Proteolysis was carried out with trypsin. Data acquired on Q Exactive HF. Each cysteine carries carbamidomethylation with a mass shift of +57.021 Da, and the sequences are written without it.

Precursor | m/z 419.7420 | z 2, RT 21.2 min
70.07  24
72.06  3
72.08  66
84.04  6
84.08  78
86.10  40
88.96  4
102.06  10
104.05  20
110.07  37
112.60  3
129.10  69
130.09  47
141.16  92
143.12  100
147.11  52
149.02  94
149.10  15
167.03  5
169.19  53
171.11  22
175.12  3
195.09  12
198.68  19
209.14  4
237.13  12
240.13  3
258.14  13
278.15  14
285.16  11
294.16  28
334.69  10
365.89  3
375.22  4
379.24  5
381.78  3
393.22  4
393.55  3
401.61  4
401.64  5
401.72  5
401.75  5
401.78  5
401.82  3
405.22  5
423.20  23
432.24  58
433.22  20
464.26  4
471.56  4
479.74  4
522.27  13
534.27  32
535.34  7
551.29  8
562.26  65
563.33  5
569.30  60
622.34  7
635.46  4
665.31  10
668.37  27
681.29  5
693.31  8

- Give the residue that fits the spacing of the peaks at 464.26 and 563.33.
  For a gap of 99.07, the match is valine (V), with residue mass 99.07.

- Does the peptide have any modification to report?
  No, there is none to report.

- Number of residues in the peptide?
  Its length is 8 residues.

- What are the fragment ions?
  y1 +K at 147.11, y3 +VE at 375.22, y4 +G at 432.24, y5 +H at 569.30, y5 2+ at 285.16, y6 +V at 668.37, y6 2+ at 334.69, b2 +GI at 171.11, b5 +VHG at 464.26, b6 +V at 563.33, y1-H2O at 129.10, y1-NH3 at 130.09, y2-H2O at 258.14, y5-H2O at 551.29, a2 at 143.12, a6 at 535.34, int. HG at 195.09, int. VH-CO at 209.14, int. VH at 237.13, int. VHG at 294.16, int. VHGV at 393.22, int. HGVE at 423.20, V immonium at 72.08, E-H2O immonium at 84.04, K-NH3 immonium at 84.08, L/I immonium at 86.10, E immonium at 102.06, H immonium at 110.07

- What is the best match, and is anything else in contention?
    GIVHGVEK [0.99]